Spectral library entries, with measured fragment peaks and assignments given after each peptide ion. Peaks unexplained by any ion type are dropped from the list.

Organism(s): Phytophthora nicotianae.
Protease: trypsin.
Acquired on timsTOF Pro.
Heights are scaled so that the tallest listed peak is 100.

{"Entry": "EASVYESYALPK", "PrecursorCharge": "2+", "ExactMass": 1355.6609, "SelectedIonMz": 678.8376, "peaks": {"970.49": [100, "y8"], "807.42": [41, "y7"], "1069.57": [14, "y9"], "369.18": [13, "b4-H2O"], "1156.59": [9, "y10"], "451.18": [8, "int(ESYA)"], "270.11": [7, "b3-H2O"], "661.29": [6, "b6-H2O"], "428.30": [5, "y4"], "591.35": [4, "y5"], "244.17": [4, "y2"], "982.42": [3, "b9-H2O"], "911.39": [2, "b8-H2O"], "357.25": [2, "y3"]}}
Confidence in the match: almost certain

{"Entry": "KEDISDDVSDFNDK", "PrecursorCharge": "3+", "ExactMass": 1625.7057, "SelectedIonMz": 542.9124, "peaks": {"725.31": [100, "y6"], "803.34": [77, "b7"], "638.28": [25, "y5"], "902.41": [19, "b8"], "688.32": [14, "b6"], "824.38": [10, "y7"], "523.26": [7, "y4"], "486.26": [6, "b4"], "573.29": [5, "b5"], "939.41": [4, "y8"], "671.30": [2, "b6-NH3"], "971.44": [1, "b9-H2O"], "555.28": [1, "b5-H2O"], "670.31": [1, "b6-H2O"], "335.65": [1, "b6-H2O^2"], "1123.46": [1, "y10-H2O"]}}
Confidence in the match: almost certain

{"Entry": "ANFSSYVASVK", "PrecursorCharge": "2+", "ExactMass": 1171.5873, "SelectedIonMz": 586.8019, "peaks": {"840.45": [100, "y8"], "987.52": [80, "y9"], "753.42": [78, "y7"], "666.38": [18, "y6"], "404.26": [16, "y4"], "503.32": [12, "y5"], "578.30": [7, "precursor-NH3^2"], "769.35": [5, "b7"], "542.77": [4, "y10-NH3^2"], "577.79": [4, "precursor-H2O^2"], "494.26": [3, "y9^2"], "909.41": [3, "b9-H2O"], "485.25": [3, "y9-H2O^2"], "969.50": [3, "y9-H2O"], "542.28": [2, "y10-H2O^2"], "350.17": [2, "int(SYV)"], "402.18": [2, "b4-H2O"]}}
Confidence in the match: almost certain

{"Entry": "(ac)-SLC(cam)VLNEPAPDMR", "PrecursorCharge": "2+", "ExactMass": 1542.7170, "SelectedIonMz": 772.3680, "peaks": {"686.33": [100, "y6"], "1042.51": [69, "y9"], "929.42": [55, "y8"], "815.38": [47, "y7"], "858.41": [42, "b7"], "518.24": [31, "y4"], "615.32": [27, "b5"], "502.24": [26, "b4"], "403.17": [23, "b3"], "1301.61": [18, "y11"], "1543.73": [11, "precursor"], "1141.58": [9, "y10"], "797.36": [7, "y7-H2O"], "1025.47": [6, "y9-NH3"], "729.35": [5, "b6"], "912.39": [5, "y8-NH3"], "484.23": [4, "b4-H2O"], "456.25": [3, "int(VLNE)"], "707.85": [3, "y12^2"], "840.39": [3, "b7-H2O"], "421.19": [3, "y3"]}}
Confidence in the match: almost certain